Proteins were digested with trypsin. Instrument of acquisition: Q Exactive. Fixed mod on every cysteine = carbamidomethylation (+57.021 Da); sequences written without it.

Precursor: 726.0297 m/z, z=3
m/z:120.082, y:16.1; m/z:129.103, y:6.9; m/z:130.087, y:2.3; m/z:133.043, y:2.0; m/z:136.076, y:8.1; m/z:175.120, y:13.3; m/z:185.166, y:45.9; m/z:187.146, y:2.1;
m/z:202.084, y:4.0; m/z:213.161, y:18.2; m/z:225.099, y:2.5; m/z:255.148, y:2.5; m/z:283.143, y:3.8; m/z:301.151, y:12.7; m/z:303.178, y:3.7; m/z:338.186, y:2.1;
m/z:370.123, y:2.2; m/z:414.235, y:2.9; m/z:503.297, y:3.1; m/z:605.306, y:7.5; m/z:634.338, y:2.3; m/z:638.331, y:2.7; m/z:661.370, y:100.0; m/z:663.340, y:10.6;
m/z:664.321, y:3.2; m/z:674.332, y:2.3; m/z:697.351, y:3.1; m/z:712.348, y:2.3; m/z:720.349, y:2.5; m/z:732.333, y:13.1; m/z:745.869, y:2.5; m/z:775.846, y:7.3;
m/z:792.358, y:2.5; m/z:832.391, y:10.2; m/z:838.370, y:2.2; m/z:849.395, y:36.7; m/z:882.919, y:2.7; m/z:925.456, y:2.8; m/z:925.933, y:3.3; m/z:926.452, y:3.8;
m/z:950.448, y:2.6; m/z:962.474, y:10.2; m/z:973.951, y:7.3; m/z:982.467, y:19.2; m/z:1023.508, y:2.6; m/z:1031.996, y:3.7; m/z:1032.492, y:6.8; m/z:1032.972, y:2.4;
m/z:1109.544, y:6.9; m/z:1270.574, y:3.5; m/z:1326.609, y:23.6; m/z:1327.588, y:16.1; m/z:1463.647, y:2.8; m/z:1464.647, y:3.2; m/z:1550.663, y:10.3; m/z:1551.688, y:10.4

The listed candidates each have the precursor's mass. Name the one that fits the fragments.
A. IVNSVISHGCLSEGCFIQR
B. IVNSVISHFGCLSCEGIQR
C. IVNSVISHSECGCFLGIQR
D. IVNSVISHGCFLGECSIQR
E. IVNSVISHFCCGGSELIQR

D, sequence IVNSVISHGCFLGECSIQR. The b and y ion matches total 15 for A, 15 for B, 13 for C, 18 for D and 13 for E.

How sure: 99%
Interpreted peaks:
  120.082 imm(F)
  133.043 imm(C(cam))
  175.120 y1
  185.166 a2
  202.084 int(NS)
  213.161 b2
  225.099 int(SH)
  283.143 int(VNS-H2O)
  301.151 int(VNS)
  303.178 y2
  338.186 int(ISH)
  414.235 b4
  503.297 y4
  720.349 precursor-NH3^3
  732.333 y12^2
  775.846 y13^2
  792.358 y6
  832.391 y14^2
  849.395 y7
  925.456 y16^2
  962.474 y8
  973.951 y17-NH3^2
  982.467 y17^2
  1031.996 y18^2
  1032.492 y18^2 isotope
  1109.544 y9
  1326.609 y11
  1463.647 y12
  1464.647 y12 isotope
  1550.663 y13